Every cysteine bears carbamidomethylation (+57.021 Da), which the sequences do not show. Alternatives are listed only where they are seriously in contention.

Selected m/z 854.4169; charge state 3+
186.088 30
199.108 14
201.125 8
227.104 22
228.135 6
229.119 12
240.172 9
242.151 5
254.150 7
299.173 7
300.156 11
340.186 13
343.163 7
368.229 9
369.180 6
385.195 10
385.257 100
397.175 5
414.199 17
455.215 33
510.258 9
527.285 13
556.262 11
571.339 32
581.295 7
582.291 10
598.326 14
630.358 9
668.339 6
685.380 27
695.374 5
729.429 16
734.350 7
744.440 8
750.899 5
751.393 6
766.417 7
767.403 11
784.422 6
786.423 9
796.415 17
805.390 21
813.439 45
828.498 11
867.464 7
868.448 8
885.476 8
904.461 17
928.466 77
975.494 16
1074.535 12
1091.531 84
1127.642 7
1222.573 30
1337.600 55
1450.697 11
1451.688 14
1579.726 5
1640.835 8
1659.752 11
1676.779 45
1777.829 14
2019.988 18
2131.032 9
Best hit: ANLDLASVTPELDMYDQNWPIR (prob. 0.98)
Mass error: +0.8 ppm; Matched intensity: 79%; Backbone bonds with an ion: 17 of 21
Fragment assignments: 186.088 = b2, 199.108 = int TP, 201.125 = int VT, 227.104 = int PE, 228.135 = int NL, 229.119 = int LD, 299.173 = b3, 300.156 = int DLA, 340.186 = int PEL, 343.163 = int NLD, 368.229 = y3-17, 385.257 = y3, 397.175 = b4-17, 414.199 = b4, 455.215 = int PELD, 510.258 = b5-17, 527.285 = b5, 571.339 = y4, 581.295 = b6-17, 598.326 = b6, 685.380 = y5, 766.417 = b8-18, 767.403 = b8-17, 784.422 = b8, 796.415 = y6-17, 813.439 = y6, 867.464 = b9-18, 868.448 = b9-17, 885.476 = b9, 928.466 = y7, 1074.535 = y18^2, 1091.531 = y8, 1222.573 = y9, 1337.600 = y10, 1450.697 = y11, 1451.688 = y11+i, 1579.726 = y12, 1659.752 = y13-17, 1676.779 = y13, 1777.829 = y14, 2131.032 = y18-17

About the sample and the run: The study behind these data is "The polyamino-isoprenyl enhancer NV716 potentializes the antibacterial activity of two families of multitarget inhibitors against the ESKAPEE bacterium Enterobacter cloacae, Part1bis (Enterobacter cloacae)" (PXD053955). This one is from Enterobacter cloacae. Sample conditions: strain: ATCC 23355; material: cell lysate; extract: streptavidin enrichment of click-labelled proteins. The sample was digested using trypsin. The experiment used Q Exactive Plus as its mass spectrometer. Fragment m/z values are singly charged equivalents where a charge could be assigned, and as recorded otherwise.